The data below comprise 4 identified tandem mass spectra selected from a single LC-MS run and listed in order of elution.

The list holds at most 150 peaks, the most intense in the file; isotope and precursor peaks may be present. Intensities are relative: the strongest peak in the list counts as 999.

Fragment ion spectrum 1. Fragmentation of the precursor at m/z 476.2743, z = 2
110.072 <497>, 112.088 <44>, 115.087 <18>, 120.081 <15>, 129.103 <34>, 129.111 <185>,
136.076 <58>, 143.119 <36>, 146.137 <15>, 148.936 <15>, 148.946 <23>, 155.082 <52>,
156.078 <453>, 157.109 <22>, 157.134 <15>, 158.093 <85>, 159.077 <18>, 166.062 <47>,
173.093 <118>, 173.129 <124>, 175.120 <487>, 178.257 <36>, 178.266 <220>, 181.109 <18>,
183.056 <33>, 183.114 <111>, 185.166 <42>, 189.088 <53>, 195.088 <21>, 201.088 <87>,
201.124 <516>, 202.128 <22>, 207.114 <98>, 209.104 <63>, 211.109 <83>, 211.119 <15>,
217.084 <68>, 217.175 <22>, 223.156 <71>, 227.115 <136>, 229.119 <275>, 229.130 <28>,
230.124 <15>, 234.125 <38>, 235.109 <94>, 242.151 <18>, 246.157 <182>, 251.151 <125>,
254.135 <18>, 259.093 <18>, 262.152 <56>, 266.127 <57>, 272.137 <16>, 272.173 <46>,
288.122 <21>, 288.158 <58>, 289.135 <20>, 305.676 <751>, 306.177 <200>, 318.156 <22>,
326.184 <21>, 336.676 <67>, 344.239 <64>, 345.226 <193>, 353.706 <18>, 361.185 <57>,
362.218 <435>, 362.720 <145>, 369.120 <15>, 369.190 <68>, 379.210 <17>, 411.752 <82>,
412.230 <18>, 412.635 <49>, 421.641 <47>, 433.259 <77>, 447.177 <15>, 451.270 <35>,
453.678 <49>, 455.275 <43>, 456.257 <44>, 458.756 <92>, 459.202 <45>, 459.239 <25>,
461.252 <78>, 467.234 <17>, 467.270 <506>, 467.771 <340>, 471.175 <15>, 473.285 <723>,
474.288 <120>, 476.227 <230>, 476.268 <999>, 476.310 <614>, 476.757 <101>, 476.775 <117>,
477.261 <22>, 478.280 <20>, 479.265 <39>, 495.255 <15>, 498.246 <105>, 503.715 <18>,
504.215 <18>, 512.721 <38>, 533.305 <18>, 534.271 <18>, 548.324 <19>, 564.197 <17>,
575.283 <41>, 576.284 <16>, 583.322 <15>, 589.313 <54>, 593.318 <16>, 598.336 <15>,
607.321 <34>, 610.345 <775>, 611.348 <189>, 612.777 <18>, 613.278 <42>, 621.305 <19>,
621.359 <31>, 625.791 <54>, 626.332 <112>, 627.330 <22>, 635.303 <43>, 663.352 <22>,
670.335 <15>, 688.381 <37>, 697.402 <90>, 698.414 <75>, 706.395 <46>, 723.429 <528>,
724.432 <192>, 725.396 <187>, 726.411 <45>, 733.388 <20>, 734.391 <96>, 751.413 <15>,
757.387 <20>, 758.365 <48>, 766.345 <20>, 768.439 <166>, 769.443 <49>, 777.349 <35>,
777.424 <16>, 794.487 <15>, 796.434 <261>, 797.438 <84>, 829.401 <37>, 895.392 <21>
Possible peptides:
* EVLHQVAR (confident)
Modified residues: none
Calculated mass: 950.5298 Da
Intensity explained: 52%
Bond coverage: 7 of 7
Organism: Rhizobium etli
Fragment ions:
110.072 Imm-H
112.088 Imm-R-NH3
157.109 y1-H2O
158.093 y1-NH3
175.120 y1
201.124 a2
202.128 a2+i
211.109 b2-H2O
223.156 int(LH-CO)
229.119 b2
229.130 y2-NH3
230.124 b2+i
246.157 y2
251.151 int(LH)
266.127 int(HQ)
305.676 y5²⁺
306.177 y5²⁺+i
345.226 y3
362.218 y6²⁺
362.720 y6²⁺+i
379.210 int(LHQ)
411.752 y7²⁺
451.270 a4
455.275 y4-H2O
456.257 y4-NH3
461.252 b4-H2O
467.270 precursor-H2O²⁺
467.771 precursor-H2O²⁺+i
473.285 y4
474.288 y4+i
478.280 int(VLHQ)
479.265 b4
589.313 b5-H2O
593.318 y5-NH3
607.321 b5
610.345 y5
611.348 y5+i
688.381 b6-H2O
706.395 b6
723.429 y6
724.432 y6+i
777.424 b7

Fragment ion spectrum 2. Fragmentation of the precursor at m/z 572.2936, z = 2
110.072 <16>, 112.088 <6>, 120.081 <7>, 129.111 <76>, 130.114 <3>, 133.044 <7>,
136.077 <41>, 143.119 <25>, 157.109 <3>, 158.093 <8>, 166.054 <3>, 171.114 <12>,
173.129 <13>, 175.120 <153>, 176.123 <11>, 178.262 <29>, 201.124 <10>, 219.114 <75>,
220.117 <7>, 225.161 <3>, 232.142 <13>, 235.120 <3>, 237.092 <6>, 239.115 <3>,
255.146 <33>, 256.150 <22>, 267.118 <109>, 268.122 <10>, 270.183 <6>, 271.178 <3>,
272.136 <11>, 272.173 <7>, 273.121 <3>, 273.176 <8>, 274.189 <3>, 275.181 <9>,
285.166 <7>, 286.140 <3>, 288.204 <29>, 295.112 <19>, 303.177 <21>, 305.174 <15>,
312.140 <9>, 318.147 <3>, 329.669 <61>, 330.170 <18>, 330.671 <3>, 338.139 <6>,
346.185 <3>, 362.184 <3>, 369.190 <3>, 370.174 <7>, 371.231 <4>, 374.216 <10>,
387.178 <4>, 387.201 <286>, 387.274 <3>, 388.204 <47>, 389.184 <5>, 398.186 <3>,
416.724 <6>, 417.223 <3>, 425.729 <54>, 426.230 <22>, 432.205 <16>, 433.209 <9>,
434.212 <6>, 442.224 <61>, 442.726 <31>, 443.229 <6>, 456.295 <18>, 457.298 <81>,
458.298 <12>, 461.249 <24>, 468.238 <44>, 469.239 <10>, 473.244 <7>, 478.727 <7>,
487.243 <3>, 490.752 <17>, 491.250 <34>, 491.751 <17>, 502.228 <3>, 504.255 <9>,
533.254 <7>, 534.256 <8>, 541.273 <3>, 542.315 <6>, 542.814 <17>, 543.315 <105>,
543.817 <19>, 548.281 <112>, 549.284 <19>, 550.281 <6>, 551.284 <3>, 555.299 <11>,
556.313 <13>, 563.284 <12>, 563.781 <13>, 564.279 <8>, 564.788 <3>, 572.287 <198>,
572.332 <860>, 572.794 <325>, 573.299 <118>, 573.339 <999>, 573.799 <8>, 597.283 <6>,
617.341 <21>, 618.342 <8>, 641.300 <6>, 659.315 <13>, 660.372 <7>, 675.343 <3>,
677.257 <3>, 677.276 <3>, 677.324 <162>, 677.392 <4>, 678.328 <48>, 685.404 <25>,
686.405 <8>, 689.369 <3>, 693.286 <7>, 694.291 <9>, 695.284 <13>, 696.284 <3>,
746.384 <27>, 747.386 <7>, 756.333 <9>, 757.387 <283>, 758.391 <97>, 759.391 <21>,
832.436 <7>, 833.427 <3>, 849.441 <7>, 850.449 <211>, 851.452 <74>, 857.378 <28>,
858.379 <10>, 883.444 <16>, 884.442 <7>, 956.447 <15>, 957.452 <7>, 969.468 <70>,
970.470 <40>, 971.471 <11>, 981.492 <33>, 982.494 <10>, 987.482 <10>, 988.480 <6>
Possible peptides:
* GIVTDRDPDR (confident)
Modified residues: none
Calculated mass: 1142.5680 Da
Intensity explained: 22%
Bond coverage: 7 of 9
Organism: Rhizobium etli
Fragment ions:
112.088 Imm-R-NH3
143.119 a2
157.109 y1-H2O
158.093 y1-NH3
171.114 b2
175.120 y1
176.123 y1+i
270.183 b3
272.136 y2-H2O
273.121 y2-NH3
329.669 y5²⁺
330.170 y5²⁺+i
330.671 y5²⁺+2i
369.190 y3-H2O
370.174 y3-NH3
371.231 b4
387.178 y6²⁺
387.201 y3
388.204 y3+i
478.727 y8-NH3²⁺
487.243 y8²⁺
502.228 y4
563.284 precursor-H2O²⁺
563.781 precursor-NH3²⁺
564.279 precursor-NH3²⁺+i
641.300 y5-NH3
756.333 y6-NH3
757.387 b7
758.391 b7+i
759.391 b7+2i
857.378 y7-NH3
858.379 y7-NH3+i
956.447 y8-NH3
957.452 y8-NH3+i
969.468 b9
970.470 b9+i
971.471 b9+2i

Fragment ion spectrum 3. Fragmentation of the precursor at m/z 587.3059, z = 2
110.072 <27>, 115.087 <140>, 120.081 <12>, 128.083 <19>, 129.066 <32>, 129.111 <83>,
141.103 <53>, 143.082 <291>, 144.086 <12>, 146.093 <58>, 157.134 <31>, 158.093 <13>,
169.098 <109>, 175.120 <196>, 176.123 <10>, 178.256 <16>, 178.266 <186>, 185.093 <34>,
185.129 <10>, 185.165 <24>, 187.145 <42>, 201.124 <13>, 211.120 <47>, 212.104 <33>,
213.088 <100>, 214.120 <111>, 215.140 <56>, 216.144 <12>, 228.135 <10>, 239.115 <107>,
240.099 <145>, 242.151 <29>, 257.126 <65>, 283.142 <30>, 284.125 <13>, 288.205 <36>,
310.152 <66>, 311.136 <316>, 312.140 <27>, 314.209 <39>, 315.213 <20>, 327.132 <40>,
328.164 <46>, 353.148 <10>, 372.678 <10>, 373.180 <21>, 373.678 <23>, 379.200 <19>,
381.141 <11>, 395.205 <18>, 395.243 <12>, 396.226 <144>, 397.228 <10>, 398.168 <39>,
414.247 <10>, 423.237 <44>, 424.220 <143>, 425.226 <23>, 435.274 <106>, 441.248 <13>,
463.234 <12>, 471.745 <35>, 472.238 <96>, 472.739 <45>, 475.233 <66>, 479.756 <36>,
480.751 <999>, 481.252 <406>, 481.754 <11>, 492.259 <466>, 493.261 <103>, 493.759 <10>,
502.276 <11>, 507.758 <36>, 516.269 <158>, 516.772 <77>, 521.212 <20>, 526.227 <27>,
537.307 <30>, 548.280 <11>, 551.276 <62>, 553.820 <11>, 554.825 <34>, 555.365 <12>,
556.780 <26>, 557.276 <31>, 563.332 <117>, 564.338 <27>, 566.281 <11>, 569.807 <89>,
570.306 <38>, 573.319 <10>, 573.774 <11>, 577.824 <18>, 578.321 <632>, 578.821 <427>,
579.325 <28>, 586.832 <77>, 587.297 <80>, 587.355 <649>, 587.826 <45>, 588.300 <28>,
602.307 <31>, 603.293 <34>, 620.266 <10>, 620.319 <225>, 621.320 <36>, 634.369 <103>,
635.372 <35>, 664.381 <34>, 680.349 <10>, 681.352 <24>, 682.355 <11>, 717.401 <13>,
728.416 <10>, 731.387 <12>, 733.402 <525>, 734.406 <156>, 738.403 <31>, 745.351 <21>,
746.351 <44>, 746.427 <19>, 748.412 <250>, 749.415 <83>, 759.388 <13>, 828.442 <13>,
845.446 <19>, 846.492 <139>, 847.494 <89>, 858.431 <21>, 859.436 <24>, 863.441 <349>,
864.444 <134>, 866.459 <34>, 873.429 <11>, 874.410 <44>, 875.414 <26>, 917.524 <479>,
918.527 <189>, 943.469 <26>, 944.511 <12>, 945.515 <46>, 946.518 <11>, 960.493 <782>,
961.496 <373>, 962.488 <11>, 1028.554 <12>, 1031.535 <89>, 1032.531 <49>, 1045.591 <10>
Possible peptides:
* AAAPDNAQFIR (confident)
Modified residues: none
Calculated mass: 1172.5938 Da
Intensity explained: 42%
Bond coverage: 9 of 10
Organism: Rhizobium etli
Fragment ions:
115.087 a2
120.081 Imm-F
141.103 int(AP-CO)
143.082 b2
144.086 b2+i
158.093 y1-NH3
169.098 int(AP)
175.120 y1
176.123 y1+i
185.093 int(PD-CO)
213.088 int(PD)
214.120 b3
284.125 int(APD)
288.205 y2
327.132 int(PDN)
398.168 int(APDN)
435.274 y3
471.745 y8-H2O²⁺
472.238 y8-NH3²⁺
472.739 y8-NH3²⁺+i
480.751 y8²⁺
481.252 y8²⁺+i
481.754 y8²⁺+2i
507.758 y9-NH3²⁺
516.269 y9²⁺
516.772 y9²⁺+i
526.227 int(PDNAQ)
563.332 y4
564.338 y4+i
634.369 y5
635.372 y5+i
731.387 y6-NH3
748.412 y6
749.415 y6+i
863.441 y7
864.444 y7+i
943.469 y8-NH3
960.493 y8
961.496 y8+i
1031.535 y9
1032.531 y9+i
Probably mixed in: QQAILQPGYR (2+), giving b2 257.126, b3 328.164, y3 395.205, b4 441.248, y4 492.259, y5 620.319, y6 733.402, y7 846.492, y8 917.524

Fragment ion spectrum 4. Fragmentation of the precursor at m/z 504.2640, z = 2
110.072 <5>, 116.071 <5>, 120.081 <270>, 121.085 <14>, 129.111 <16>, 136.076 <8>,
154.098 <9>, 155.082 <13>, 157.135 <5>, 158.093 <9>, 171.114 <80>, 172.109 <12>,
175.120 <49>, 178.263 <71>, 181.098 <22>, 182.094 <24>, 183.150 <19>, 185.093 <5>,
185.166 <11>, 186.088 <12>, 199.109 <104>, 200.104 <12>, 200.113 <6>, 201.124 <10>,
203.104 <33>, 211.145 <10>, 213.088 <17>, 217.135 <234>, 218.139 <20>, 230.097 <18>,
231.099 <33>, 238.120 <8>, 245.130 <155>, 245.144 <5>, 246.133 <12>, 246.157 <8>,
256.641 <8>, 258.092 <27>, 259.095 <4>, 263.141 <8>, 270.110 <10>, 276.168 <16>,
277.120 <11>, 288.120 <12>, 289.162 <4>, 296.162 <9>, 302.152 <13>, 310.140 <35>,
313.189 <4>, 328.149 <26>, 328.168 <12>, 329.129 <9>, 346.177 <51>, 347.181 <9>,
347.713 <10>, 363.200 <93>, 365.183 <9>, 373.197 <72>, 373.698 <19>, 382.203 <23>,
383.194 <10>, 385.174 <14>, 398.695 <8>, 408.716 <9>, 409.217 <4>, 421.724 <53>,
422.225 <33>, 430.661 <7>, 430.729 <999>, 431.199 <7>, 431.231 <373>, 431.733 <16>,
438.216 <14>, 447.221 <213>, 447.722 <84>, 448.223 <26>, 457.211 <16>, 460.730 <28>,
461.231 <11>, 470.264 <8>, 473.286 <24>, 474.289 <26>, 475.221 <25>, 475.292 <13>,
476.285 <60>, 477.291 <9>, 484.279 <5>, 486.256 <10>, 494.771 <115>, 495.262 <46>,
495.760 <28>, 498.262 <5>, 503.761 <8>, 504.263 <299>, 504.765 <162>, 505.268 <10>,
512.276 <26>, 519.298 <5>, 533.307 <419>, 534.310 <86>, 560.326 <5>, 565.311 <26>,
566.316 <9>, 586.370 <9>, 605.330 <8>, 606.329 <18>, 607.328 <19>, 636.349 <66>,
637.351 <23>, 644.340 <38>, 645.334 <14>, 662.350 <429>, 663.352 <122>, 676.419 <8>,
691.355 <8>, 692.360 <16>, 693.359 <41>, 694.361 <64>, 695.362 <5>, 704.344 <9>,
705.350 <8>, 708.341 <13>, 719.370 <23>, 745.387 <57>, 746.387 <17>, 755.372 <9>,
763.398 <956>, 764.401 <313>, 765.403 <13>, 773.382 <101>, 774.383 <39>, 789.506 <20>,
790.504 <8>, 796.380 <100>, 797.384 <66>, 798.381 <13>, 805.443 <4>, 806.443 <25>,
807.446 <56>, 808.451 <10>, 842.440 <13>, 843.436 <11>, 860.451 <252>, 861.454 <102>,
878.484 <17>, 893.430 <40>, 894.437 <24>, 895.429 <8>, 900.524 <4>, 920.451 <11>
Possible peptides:
* FPTEGLSTR (confident)
Modified residues: none
Calculated mass: 1006.5084 Da
Intensity explained: 76%
Bond coverage: 8 of 8
Organism: Rhizobium etli
Fragment ions:
120.081 Imm-F
121.085 Imm-F+i
158.093 y1-NH3
171.114 int(GL)
175.120 y1
181.098 int(PT-H2O)
199.109 int(PT)
200.113 int(PT)+i
201.124 int(LS)
203.104 int(TE-CO)
213.088 int(TE-H2O)
217.135 a2
218.139 a2+i
231.099 int(TE)
245.130 b2
246.133 b2+i
270.110 int(TEG-H2O)
276.168 y2
288.120 int(TEG)
310.140 int(PTE-H2O)
328.149 int(PTE)
328.168 b3-H2O
346.177 b3
347.181 b3+i
363.200 y3
373.197 y7-H2O²⁺
373.698 y7-H2O²⁺+i
382.203 y7²⁺
385.174 int(PTEG)
421.724 y8-H2O²⁺
422.225 y8-H2O²⁺+i
430.729 y8²⁺
431.231 y8²⁺+i
431.733 y8²⁺+2i
457.211 b4-H2O
475.221 b4
476.285 y4
477.291 y4+i
495.262 precursor-H2O²⁺
495.760 precursor-H2O²⁺+i
504.263 precursor²⁺
504.765 precursor²⁺+i
505.268 precursor²⁺+2i
533.307 y5
534.310 y5+i
644.340 y6-H2O
662.350 y6
663.352 y6+i
745.387 y7-H2O
746.387 y7-H2O+i
763.398 y7
764.401 y7+i
765.403 y7+2i
842.440 y8-H2O
860.451 y8
861.454 y8+i

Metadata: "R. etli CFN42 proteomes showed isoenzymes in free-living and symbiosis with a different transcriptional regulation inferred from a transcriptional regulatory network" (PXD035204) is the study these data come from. Sample origin: Rhizobium etli CFN 42. Comparative proteomics of Rhizobium etli CFN42 grown free-living for 6 h in ammonium-succinate minimal medium versus bacteroids isolated from Phaseolus vulgaris nodules at 18 days post-inoculation. Protein profiles were used to identify condition-specific isoenzymes and to infer transcriptional regulatory networks for each state. Conditions of this sample: strain: CFN42; material: bacteroids from root nodules; setting: symbiosis with Phaseolus vulgaris; time: 18 days post-inoculation. Protein digestion was performed with trypsin. Note that the data were acquired on LTQ with HCD fragmentation.